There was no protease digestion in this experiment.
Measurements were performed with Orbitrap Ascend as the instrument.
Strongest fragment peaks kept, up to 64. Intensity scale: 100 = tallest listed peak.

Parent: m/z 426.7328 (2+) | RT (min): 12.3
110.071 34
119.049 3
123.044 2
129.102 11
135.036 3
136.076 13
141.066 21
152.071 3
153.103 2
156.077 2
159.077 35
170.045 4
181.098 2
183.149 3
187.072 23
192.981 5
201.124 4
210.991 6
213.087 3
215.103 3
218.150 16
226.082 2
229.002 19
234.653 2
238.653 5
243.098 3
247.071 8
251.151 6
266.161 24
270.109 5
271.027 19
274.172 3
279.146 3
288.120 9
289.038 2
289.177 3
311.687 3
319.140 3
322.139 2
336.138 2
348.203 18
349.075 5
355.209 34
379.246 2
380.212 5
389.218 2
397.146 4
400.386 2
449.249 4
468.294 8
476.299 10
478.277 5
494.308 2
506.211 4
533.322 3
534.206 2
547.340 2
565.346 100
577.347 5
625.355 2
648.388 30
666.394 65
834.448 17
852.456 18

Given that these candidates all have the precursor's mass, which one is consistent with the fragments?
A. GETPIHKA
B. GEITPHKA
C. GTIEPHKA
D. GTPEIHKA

Select A (GETPIHKA).

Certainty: secure, 99%
Peak annotations: 110.071 (imm H); 159.077 (a2); 187.072 (b2); 201.124 (y2-NH3); 218.150 (y2); 234.653 (y4++); 251.151 (IH internal); 266.161 (HK internal); 270.109 (b3-H2O); 288.120 (b3); 348.203 (PIH internal); 355.209 (y3); 379.246 (IHK internal); 389.218 (y7-H2O++); 449.249 (TPIH internal); 468.294 (y4); 476.299 (PIHK internal); 565.346 (y5); 648.388 (y6-H2O); 666.394 (y6); 852.456 (prec)